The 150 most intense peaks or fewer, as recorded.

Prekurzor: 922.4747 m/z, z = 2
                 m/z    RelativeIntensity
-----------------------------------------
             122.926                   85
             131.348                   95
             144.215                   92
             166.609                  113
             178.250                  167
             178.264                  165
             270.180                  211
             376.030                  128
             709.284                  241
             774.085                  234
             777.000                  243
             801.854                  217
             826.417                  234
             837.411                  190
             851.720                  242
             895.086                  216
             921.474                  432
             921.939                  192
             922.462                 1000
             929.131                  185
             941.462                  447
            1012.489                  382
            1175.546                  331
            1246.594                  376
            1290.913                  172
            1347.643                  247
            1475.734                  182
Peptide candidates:
* IGVVQTAYAN(+0.98)GSSTAYIK (probable)
Modified residues: deamidation on N10
Precursor mass error: -0.8 ppm
Cleavages seen: 8 of 17
Stretches of unproven order: I1-G2, V4-Q5, G11-K18
Peak labels:
ion	m/z
y8	826.417
y9	941.462
y10	1012.489
y11	1175.546
y12	1246.594
y13	1347.643
y16^2	837.411
b3	270.180

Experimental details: Experimental condition: organism: Saccharomyces cerevisiae. The protein sample was treated with trypsin for digestion. The spectra were recorded with HCD fragmentation.